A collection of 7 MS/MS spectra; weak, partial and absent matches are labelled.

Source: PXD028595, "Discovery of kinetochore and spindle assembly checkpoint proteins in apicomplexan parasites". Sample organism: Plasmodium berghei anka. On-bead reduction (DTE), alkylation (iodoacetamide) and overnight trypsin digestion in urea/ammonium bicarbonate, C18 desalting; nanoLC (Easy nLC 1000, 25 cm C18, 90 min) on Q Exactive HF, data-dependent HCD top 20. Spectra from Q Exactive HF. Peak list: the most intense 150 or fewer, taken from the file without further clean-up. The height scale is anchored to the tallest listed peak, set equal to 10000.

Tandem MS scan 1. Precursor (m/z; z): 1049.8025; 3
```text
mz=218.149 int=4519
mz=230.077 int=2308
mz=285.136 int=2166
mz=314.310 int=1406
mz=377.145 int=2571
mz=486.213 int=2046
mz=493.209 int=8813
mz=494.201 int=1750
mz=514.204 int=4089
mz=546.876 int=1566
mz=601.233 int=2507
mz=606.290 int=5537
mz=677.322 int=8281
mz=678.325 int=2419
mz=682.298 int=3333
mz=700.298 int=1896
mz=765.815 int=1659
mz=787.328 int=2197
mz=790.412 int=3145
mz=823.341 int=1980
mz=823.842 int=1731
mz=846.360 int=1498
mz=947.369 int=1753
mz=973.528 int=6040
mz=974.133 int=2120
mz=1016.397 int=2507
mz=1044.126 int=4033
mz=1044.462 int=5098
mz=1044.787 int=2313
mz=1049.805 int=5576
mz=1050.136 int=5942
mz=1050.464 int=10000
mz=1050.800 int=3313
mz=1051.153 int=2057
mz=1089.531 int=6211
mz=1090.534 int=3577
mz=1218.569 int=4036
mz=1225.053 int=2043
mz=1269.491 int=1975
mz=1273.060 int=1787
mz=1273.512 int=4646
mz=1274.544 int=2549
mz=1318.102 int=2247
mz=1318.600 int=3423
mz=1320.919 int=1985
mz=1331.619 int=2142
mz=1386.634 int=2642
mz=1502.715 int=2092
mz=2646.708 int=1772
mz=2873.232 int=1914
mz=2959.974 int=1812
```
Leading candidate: NDFHSVSNDQEKEN(+0.98)GNLEGNQIAIC(+57.02)DAK
Estimated confidence: 98%
Labelled peaks: 1050.464: precursor³⁺ iso2; 493.209: y(4); 677.322: y(6); 1089.531: y(10); 1050.136: precursor³⁺ iso1; 1049.805: precursor³⁺; 606.290: y(5); 1044.462: precursor-NH3³⁺ iso1; 1273.512: b(11); 218.149: y(2); 514.204: b(4); 1218.569: y(11); 1044.126: precursor-NH3³⁺; 1090.534: y(10) iso1; 682.298: b(6)-H2O; 1050.800: precursor³⁺ iso3; 790.412: y(7); 377.145: b(3); 601.233: b(5); 1016.397: b(9); 678.325: y(6) iso1; 1044.787: precursor-NH3³⁺ iso2; 230.077: b(2); 787.328: b(7); 285.136: internal FH; 1502.715: y(14); 486.213: a(4); 823.341: b(14)²⁺; 700.298: b(6); 823.842: b(14)²⁺ iso1; 765.815: b(13)²⁺

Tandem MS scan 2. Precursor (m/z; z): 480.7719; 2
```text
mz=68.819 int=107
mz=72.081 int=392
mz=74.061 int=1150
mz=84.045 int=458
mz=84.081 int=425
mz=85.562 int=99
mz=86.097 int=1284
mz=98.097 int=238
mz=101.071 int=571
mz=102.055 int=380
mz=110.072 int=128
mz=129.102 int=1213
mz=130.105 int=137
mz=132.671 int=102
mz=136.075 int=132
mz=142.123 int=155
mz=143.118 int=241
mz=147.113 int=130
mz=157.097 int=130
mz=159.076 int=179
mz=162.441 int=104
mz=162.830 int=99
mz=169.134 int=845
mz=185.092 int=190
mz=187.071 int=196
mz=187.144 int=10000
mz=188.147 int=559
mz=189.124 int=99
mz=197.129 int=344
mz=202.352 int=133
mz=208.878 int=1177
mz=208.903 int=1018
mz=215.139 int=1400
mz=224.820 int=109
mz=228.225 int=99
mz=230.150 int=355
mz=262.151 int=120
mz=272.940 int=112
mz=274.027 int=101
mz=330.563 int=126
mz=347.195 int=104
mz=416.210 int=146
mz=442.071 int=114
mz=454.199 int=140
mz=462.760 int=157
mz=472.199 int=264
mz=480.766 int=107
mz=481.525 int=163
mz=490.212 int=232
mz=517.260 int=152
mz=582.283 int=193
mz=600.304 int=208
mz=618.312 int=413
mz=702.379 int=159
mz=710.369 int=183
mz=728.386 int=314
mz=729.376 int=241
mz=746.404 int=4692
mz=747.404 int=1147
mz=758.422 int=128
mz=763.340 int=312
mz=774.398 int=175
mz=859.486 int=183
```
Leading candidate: TIKN(+0.98)AVDAK
Estimated confidence: 99%
Labelled peaks: 187.144: a(2); 746.404: y(7); 215.139: b(2); 86.097: immonium L/I; 129.102: y(1)-H2O; 74.061: a(1); 747.404: y(7) iso1; 188.147: a(2) iso1; 84.081: immonium K-NH3; 618.312: y(6); 72.081: immonium V; 197.129: b(2)-H2O; 728.386: y(7)-H2O; 729.376: y(7)-NH3; 600.304: y(6)-H2O; 187.071: internal N(+0.98)A; 859.486: y(8); 159.076: internal N(+0.98)A-CO; 130.105: y(1)-H2O iso1; 147.113: y(1); 480.766: precursor²⁺

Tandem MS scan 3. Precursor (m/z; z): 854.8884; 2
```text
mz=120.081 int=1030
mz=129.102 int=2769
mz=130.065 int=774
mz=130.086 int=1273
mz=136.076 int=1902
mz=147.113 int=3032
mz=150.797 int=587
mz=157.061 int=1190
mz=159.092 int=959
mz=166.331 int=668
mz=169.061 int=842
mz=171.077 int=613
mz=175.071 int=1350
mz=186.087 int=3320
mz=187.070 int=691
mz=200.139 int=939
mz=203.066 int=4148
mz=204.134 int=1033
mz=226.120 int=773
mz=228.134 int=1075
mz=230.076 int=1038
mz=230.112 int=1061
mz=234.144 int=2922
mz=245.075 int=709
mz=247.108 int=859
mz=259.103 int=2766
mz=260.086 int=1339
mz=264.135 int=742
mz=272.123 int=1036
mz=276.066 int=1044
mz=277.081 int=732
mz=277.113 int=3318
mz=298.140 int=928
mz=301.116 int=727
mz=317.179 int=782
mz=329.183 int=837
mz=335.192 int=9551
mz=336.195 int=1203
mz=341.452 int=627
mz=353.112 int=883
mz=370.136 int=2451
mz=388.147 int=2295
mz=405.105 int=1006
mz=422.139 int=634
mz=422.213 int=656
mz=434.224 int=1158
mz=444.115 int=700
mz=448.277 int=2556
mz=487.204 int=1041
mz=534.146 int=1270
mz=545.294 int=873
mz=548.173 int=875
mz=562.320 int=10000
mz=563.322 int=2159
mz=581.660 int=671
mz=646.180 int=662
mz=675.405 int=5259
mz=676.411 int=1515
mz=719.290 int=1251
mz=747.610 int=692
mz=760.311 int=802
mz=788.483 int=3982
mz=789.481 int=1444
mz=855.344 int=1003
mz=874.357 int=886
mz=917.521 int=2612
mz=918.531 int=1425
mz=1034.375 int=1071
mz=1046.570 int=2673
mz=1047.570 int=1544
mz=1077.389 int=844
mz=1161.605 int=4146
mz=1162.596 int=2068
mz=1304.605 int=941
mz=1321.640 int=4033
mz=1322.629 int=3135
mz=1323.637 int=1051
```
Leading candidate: SN(+0.98)GQC(+57.02)DEELINITSK
Estimated confidence: 99%
Labelled peaks: 562.320: y(5); 335.192: y(3); 675.405: y(6); 203.066: b(2); 1161.605: y(10); 1321.640: y(11); 788.483: y(7); 186.087: internal GQ; 1322.629: y(11) iso1; 147.113: y(1); 234.144: y(2); 129.102: y(1)-H2O; 1046.570: y(9); 917.521: y(8); 448.277: y(4); 370.136: b(4)-H2O; 388.147: b(4); 563.322: y(5) iso1; 1162.596: y(10) iso1; 1047.570: y(9) iso1; 676.411: y(6) iso1; 789.481: y(7) iso1; 918.531: y(8) iso1; 175.071: a(2); 260.086: b(3); 130.086: y(1)-NH3; 534.146: internal C(+57.02)DEE; 336.195: y(3) iso1; 228.134: internal IN; 1034.375: b(9); 1323.637: y(11) iso2; 276.066: internal C(+57.02)D; 487.204: internal DEEL; 405.105: internal C(+57.02)DE; 1304.605: y(11)-NH3; 200.139: internal IN-CO; 548.173: b(5); 545.294: y(5)-NH3; 329.183: internal NIT; 317.179: y(3)-H2O; 301.116: internal N(+0.98)GQ; 245.075: internal DE; 646.180: b(6)-NH3

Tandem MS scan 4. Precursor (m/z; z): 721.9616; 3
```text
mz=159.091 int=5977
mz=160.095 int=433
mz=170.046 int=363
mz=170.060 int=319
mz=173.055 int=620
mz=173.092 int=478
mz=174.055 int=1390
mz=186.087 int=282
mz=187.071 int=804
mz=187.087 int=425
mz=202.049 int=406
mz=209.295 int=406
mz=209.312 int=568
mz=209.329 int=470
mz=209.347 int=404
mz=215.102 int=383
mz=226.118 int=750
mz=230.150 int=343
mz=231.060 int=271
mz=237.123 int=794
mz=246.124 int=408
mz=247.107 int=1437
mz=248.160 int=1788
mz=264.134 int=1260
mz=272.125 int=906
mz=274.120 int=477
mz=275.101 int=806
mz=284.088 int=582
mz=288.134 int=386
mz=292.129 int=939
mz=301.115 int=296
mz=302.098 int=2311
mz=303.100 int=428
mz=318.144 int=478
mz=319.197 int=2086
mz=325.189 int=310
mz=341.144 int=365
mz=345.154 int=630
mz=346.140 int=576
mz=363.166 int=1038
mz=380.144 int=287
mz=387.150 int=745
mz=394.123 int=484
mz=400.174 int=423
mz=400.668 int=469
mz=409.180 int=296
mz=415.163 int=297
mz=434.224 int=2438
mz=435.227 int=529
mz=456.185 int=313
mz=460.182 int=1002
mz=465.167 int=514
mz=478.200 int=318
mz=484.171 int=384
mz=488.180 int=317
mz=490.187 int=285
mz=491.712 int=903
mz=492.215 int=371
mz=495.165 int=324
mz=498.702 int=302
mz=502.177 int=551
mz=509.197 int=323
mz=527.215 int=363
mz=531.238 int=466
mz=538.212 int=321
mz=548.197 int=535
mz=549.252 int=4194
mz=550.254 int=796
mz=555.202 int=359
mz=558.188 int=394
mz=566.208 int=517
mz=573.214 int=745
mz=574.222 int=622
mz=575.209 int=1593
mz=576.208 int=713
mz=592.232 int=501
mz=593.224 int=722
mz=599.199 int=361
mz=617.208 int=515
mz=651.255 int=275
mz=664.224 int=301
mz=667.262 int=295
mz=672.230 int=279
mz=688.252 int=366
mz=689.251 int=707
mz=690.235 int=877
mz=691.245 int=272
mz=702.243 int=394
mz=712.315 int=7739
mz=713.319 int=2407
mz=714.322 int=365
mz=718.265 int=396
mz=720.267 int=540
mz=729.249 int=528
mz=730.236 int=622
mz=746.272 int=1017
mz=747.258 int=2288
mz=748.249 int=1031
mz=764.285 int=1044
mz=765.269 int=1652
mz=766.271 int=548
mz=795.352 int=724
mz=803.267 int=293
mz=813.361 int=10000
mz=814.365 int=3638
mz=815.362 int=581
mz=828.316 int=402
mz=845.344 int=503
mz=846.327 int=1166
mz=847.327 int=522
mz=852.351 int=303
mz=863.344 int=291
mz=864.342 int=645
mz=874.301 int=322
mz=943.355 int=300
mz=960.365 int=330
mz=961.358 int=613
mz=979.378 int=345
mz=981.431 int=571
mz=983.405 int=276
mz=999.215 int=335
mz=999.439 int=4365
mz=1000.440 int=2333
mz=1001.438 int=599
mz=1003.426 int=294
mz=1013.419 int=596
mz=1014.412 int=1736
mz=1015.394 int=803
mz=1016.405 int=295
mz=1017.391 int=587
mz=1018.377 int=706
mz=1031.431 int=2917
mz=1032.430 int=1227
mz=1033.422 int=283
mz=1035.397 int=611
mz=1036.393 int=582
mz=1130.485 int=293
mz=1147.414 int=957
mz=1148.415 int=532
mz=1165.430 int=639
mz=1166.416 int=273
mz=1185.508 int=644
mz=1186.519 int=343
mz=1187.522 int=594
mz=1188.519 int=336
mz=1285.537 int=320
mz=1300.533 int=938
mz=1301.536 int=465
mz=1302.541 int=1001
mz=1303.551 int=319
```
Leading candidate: QYANDN(+0.98)GVDGEWTYDDATK as its M+1 isotope
Estimated confidence: 75%
Lower-ranked matches: QYAN(+0.98)DNGVDGEWTYDDATK as its M+1 isotope, probability 10%
Labelled peaks (first sequence): 813.361: y(7); 712.315: y(6); 159.091: immonium W; 999.439: y(8); 549.252: y(5); 814.365: y(7) iso1; 434.224: y(4); 713.319: y(6) iso1; 1000.440: y(8) iso1; 302.098: internal DGE; 747.258: b(7)-NH3; 319.197: y(3); 248.160: y(2); 575.209: b(5)-NH3; 264.134: a(2); 846.327: b(8)-NH3; 764.285: b(7); 363.166: b(3); 748.249: b(7)-NH3 iso1; 746.272: b(7)-H2O; 460.182: b(4)-NH3; 1147.414: b(11)-NH3; 292.129: b(2); 1300.533: y(11); 272.125: internal N(+0.98)GV; 491.712: y(8)-NH3²⁺; 690.235: b(6)-NH3; 275.101: b(2)-NH3; 187.071: internal GE; 550.254: y(5) iso1; 387.150: internal DN(+0.98)GV; 795.352: y(7)-H2O; 576.208: b(5)-NH3 iso1; 689.251: b(6)-H2O; 1018.377: b(10)-NH3; 864.342: b(8) iso1; 1185.508: y(10); 345.154: b(3)-H2O; 173.055: internal N(+0.98)G; 961.358: b(9)-NH3; 1035.397: b(10); 1001.438: y(8) iso2; 1017.391: b(10)-H2O; 284.088: internal DGE-H2O; 1036.393: b(10) iso1; 815.362: y(7) iso2; 346.140: b(3)-NH3; 981.431: y(8)-H2O; 1148.415: b(11)-NH3 iso1; 435.227: y(4) iso1; 847.327: b(8)-NH3 iso1; 465.167: internal YDDA; 845.344: b(8)-H2O; 592.232: b(5); 394.123: internal YDD; 173.092: internal AT; 274.120: b(2)-H2O; 531.238: y(5)-H2O; 1301.536: y(11) iso1; 160.095: immonium W iso1; 303.100: internal DGE iso1; 288.134: internal WT; 215.102: internal VD; 492.215: y(8)-NH3²⁺ iso1; 714.322: y(6) iso2; 1186.519: y(10) iso1; 230.150: y(2)-H2O; 960.365: b(9)-H2O; 495.165: internal TYDD; 488.180: internal DGEW; 301.115: internal AND; 863.344: b(8); 380.144: internal TYD; 186.087: internal AN; 691.245: b(6)-NH3 iso1; 231.060: internal DN(+0.98)

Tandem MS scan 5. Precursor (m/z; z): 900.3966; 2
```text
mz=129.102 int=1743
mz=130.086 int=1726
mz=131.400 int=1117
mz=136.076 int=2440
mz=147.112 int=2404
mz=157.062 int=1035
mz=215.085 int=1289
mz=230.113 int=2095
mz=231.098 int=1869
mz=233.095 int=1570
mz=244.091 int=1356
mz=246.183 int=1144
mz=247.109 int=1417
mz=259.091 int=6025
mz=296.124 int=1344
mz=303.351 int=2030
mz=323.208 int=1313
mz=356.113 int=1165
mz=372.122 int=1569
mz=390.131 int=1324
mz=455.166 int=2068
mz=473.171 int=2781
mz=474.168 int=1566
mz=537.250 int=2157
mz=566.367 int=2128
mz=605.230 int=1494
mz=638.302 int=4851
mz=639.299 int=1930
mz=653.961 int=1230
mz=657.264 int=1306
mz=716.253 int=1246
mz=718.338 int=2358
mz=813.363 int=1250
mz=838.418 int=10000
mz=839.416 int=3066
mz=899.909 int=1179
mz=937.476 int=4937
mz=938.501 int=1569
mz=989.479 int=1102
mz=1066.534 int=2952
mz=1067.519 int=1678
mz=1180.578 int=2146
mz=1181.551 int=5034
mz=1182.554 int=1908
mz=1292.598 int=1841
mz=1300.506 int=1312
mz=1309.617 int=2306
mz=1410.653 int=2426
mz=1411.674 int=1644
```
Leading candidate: EEMTQN(+0.98)EVSITC(+57.02)MVK
Estimated confidence: 85%
Lower-ranked matches: EEMTQ(+0.98)NEVSITC(+57.02)MVK, probability 10%
Same sequence; the site is what is uncertain.
Labelled peaks (first sequence): 838.418: y(7); 259.091: b(2); 1181.551: y(10); 937.476: y(8); 638.302: y(5); 839.416: y(7) iso1; 1066.534: y(9); 473.171: b(4)-H2O; 1410.653: y(12); 147.112: y(1); 1309.617: y(11); 537.250: y(4); 230.113: internal TQ; 639.299: y(5) iso1; 1182.554: y(10) iso1; 231.098: a(2); 1292.598: y(11)-NH3; 129.102: y(1)-H2O; 130.086: y(1)-NH3; 1411.674: y(12) iso1; 233.095: internal MT; 372.122: b(3)-H2O; 474.168: b(4)-H2O iso1; 244.091: internal QN(+0.98); 390.131: b(3); 215.085: internal MT-H2O; 716.253: b(6)-H2O; 246.183: y(2)

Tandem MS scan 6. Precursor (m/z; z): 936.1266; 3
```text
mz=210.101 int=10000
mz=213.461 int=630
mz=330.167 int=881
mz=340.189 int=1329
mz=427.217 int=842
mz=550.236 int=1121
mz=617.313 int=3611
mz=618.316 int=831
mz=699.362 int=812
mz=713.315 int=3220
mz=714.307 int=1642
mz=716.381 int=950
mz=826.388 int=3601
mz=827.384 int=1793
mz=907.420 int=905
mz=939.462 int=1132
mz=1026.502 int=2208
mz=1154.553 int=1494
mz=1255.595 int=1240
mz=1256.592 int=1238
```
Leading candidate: unassigned

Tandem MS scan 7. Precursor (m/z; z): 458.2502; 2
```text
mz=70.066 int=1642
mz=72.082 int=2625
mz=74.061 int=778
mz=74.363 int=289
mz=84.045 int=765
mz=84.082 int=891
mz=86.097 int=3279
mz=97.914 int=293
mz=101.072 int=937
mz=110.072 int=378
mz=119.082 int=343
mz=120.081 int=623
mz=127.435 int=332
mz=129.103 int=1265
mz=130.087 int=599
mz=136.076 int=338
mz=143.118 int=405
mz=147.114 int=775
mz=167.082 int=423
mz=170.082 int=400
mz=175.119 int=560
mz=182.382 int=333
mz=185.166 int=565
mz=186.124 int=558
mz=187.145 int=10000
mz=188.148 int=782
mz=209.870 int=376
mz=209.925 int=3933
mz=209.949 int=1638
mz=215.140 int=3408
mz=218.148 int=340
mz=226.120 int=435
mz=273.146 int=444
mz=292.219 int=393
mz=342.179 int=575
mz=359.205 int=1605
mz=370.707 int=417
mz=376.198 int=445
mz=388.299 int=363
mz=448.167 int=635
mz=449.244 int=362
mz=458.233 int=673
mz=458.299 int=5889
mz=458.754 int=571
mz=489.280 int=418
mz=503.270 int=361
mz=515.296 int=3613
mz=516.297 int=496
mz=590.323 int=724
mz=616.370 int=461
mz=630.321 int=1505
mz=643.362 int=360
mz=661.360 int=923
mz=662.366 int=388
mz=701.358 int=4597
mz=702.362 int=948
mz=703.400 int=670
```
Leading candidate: TLN(+0.98)ARDPK
Estimated confidence: 40%
Lower-ranked matches: TLNAR(+0.98)DPK, probability 40%; TLAN(+0.98)RDPK, probability 10%
Labelled peaks (first sequence): 187.145: a(2); 701.358: y(6); 515.296: y(4); 215.140: b(2); 86.097: immonium L/I; 70.066: immonium P; 129.103: y(1)-H2O; 702.362: y(6) iso1; 84.082: immonium K-NH3; 188.148: a(2) iso1; 74.061: a(1); 147.114: y(1); 130.087: y(1)-NH3; 516.297: y(4) iso1; 376.198: b(7)-H2O²⁺; 449.244: precursor-H2O²⁺